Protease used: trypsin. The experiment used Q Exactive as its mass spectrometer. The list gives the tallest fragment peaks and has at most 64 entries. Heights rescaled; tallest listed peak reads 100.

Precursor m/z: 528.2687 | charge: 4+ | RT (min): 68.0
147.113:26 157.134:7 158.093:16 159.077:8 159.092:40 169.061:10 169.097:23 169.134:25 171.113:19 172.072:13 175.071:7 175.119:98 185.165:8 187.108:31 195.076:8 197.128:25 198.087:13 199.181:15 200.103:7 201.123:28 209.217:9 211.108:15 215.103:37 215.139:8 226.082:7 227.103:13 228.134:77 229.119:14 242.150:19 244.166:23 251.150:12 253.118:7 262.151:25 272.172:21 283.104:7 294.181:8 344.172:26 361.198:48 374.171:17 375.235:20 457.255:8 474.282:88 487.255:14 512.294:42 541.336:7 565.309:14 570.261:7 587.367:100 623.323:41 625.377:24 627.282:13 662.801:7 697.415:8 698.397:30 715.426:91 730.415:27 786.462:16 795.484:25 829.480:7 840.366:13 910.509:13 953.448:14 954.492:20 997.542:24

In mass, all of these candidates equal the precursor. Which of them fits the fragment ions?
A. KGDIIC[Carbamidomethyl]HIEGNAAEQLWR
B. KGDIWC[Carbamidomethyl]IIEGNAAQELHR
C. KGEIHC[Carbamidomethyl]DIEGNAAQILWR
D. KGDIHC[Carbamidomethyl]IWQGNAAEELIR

Answer: C
Counting the matched b and y ions gives 4 for A, 1 for B, 12 for C and 2 for D.

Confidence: 99%
Fragment assignments: y1-NH3 (158.093), imm W (159.092), b2-NH3 (169.097), internal GN (172.072), y1 (175.119), internal AQ (200.103), internal DI-CO (201.123), internal DI (229.119), internal QI (242.150), internal IH (251.150), y2-NH3 (344.172), y2 (361.198), y3-NH3 (457.255), y3 (474.282), b5 (565.309), b10^2 (570.261), y4 (587.367), b11^2 (627.282), b12^2 (662.801), y5-NH3 (698.397), y5 (715.426), y6 (786.462), b7 (840.366), b8 (953.448)